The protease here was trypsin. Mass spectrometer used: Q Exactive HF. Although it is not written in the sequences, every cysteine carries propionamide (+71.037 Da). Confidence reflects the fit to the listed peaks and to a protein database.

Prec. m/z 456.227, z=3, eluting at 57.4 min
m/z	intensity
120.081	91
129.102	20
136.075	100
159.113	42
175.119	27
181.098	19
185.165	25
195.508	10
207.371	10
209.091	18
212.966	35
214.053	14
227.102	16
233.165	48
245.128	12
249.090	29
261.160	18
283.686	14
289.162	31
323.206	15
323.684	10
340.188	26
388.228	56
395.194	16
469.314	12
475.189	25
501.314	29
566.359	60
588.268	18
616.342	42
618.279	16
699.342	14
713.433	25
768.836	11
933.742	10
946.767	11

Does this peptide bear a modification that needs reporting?
Yes, it has oxidation on M2.

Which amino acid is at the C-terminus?
That is arginine (R).

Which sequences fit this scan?
TM[+15.9949]PELYDLVNR
Assignment confidence: secure
Next best: none

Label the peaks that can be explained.
y1 = 175.119, y2 = 289.162, y3 = 388.228, y4 = 501.314, y5 = 616.342, b2 = 249.090, b4 = 475.189, b5 = 588.268, int(PEL) = 340.188, int(PELYD) = 618.279, imm Y = 136.075

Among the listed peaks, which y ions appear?
y1, y2, y3, y4 and y5.